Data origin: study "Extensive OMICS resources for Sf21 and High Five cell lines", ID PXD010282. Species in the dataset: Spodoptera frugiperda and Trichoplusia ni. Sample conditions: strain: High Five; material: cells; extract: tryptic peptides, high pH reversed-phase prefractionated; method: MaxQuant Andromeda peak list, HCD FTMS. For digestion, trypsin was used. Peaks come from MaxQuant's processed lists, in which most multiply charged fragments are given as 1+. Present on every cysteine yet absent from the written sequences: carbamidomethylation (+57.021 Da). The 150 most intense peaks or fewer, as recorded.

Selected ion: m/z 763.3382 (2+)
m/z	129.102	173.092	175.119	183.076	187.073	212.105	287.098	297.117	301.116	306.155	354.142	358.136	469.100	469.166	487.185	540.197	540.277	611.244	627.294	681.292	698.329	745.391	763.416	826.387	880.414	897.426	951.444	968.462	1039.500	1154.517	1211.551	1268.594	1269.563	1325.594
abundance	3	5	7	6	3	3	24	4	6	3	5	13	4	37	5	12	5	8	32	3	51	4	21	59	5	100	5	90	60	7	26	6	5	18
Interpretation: EAGGGDAAAQASSFMR
Confidence: near certain
PTMs: none | Theoretical neutral mass: 1524.6627 Da | Intensity explained: 87% | Backbone bonds with an ion: 11 of 15 | Protein match: Probable ubiquitin carboxyl-terminal hydrolase creB (LOC113500421, A0A7E5W8K1) | Organism: Trichoplusia ni | Neutral mass: 1524.662 Da
Fragment matches: y8 at 897.426; y9 at 968.462; y10 at 1039.500; y7 at 826.387; y6 at 698.329; b6-H2O at 469.166; y5 at 627.294; y12 at 1211.551; internal-GGGD at 287.098; y14 at 1325.594; b8-H2O at 611.244; y11 at 1154.517; y1 at 175.119; internal-GGDA at 301.116; b2-H2O at 183.076; y9-NH3 at 951.444; a2 at 173.092; b5-H2O at 354.142; b6 at 487.185; b4-H2O at 297.117; y2 at 306.155; internal-DA at 187.073